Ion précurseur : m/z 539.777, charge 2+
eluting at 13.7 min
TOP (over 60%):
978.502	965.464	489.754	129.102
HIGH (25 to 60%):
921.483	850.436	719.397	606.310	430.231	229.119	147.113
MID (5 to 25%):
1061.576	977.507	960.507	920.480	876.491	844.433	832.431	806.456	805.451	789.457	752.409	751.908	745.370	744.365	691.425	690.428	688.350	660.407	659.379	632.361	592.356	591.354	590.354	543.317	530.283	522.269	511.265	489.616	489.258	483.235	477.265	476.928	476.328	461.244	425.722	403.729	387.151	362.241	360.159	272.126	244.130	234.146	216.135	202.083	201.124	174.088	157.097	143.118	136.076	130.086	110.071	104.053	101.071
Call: IDMLEDSKK [confident]
Elemental formula: C45H79N11O17S; Explained intensity: 38%; Backbone bonds with an ion: 7 of 8; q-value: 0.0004; From protein: O-phospho-L-seryl-tRNA:Cys-tRNA synthase (MMP1240, Q6LXV6); Position in protein: 147-155; Species: Methanococcus maripaludis; Residues the ladder does not order: S7-K8
Annotation: 104.053 = Imm-M, 129.102 = y1-H2O, 130.086 = y1-NH3, 147.113 = y1, 201.124 = a2, 229.119 = b2, 360.159 = b3, 362.241 = y3, 425.722 = y7++, 477.265 = y4, 483.235 = y8++, 606.310 = y5, 719.397 = y6, 832.431 = y7-H2O, 850.436 = y7, 965.464 = y8

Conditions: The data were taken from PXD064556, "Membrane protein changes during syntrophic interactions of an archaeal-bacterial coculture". Organisms in this study: Nitratidesulfovibrio vulgaris str. Hildenborough and Methanococcus maripaludis S2. Experimental condition: treatment: monoculture; material: whole cells; medium: CCMA medium, anaerobic, 37 °C; time: stationary phase. Cleavage enzyme: trypsin. The fragmentation method was HCD, and the measurements were made on Orbitrap Exploris 480.